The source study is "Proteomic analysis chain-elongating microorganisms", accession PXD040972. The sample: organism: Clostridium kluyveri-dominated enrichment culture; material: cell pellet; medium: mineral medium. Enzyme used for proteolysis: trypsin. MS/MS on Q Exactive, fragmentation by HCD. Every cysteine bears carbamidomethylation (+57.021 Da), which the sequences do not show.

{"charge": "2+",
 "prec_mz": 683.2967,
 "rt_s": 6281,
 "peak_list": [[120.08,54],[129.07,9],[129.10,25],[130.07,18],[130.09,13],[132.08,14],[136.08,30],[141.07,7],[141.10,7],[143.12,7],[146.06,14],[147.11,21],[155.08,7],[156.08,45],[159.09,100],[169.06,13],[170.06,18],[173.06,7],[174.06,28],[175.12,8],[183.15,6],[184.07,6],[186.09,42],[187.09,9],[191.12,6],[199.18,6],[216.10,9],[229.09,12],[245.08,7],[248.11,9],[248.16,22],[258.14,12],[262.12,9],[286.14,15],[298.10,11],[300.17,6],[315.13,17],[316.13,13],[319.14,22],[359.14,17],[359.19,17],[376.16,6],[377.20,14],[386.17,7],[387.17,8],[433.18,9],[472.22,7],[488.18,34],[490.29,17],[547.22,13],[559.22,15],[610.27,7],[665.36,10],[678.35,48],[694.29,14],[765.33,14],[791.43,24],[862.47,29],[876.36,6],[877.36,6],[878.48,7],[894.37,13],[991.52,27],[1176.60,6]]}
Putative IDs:
1. DGLWEAFNNYH [confident]
Calculated monoisotopic mass: 1364.5786 Da; Explained intensity: 36%; Cleavages seen: 9 of 10; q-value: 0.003; Precursor neutral mass: 1364.579 Da; Cleavage: one end was not made by the enzyme; Order taken from the database: D1-G2
Labelled peaks:
ion	m/z
imm(F)	120.08
imm(Y)	136.08
y1	156.08
imm(W)	159.09
b2	173.06
a3	258.14
b3	286.14
y2	319.14
int. FNN	376.16
int. WEA	387.17
y3	433.18
b4	472.22
y4	547.22
y5	694.29
y6	765.33
y7-H2O	876.36
y7-H2O iso1	877.36
y7	894.37